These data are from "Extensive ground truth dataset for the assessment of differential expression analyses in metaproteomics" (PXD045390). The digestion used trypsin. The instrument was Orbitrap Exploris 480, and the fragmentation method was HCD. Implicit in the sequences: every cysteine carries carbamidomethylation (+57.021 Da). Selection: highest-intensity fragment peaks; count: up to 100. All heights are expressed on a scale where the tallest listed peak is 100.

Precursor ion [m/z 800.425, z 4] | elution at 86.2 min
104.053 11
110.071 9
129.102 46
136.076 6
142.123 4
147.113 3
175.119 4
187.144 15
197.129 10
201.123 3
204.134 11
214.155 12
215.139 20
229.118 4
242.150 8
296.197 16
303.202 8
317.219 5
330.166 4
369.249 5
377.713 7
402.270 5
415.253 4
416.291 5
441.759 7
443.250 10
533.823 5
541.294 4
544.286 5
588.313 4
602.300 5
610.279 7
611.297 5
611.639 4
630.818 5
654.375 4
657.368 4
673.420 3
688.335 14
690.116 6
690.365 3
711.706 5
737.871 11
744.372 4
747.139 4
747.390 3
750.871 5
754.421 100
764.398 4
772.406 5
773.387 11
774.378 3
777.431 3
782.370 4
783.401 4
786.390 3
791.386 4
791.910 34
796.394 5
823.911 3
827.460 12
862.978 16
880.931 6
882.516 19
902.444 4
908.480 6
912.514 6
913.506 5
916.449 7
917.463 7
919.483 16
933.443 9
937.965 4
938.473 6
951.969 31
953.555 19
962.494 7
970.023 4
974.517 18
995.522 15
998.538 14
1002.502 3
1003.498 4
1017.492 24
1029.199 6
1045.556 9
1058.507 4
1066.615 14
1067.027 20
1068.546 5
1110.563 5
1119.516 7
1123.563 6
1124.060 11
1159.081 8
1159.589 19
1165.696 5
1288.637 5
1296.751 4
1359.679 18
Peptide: ITVEPPRDASHGDVATNAAMVLAKPLGTNPR, probability 99%
Modified residues: none; Elemental formula: C137H228N42O44S; Theoretical neutral mass: 3197.6615 Da; Share of listed intensity explained: 60%; Bond coverage: 23 of 30; Order not fixed by the main ion series: P5-D8, A9-S10, G27-P30
Annotated peaks: M immonium (104.053) | H immonium (110.071) | y1 (175.119) | a2 (187.144) | b2-H2O (197.129) | internal TV (201.123) | b2 (215.139) | internal VE (229.118) | b3-H2O (296.197) | internal TVE (330.166) | y7(2+) (377.713) | a4 (415.253) | y8(2+) (441.759) | b4 (443.250) | y10(2+) (533.823) | y5 (544.286) | b18(3+) (611.297) | b12(2+) (630.818) | y6 (657.368) | b13(2+) (688.335) | y21(3+) (711.706) | b14(2+) (737.871) | y7 (754.421) | y23(3+) (764.398) | b15(2+) (773.387) | b16(2+) (823.911) | y16(2+) (827.460) | y17(2+) (862.978) | b17(2+) (880.931) | y8 (882.516) | b8 (908.480) | y18(2+) (912.514) | b18(2+) (916.449) | y27(3+) (919.483) | b19(2+) (951.969) | y9 (953.555) | y28(3+) (962.494) | y19(2+) (970.023) | y29(3+) (995.522) | y20(2+) (998.538) | b20(2+) (1017.492) | y30(3+) (1029.199) | b21-NH3(2+) (1058.507) | b21(2+) (1067.027) | b22(2+) (1123.563) | b22(2+) M+1 (1124.060) | b23(2+) (1159.081) | y11 (1165.696) | y12 (1296.751)
Another precursor seems to contribute: QIAENAGDEASIVVGK/2 at m/z 800.92, with y1 (147.113) | y2 (204.134) | b2 (242.150) | y3 (303.202) | y4 (402.270) | y7 (673.420) | y10 (974.517) | y11 (1045.556) | y12 (1159.589) | y13 (1288.637) | y14 (1359.679)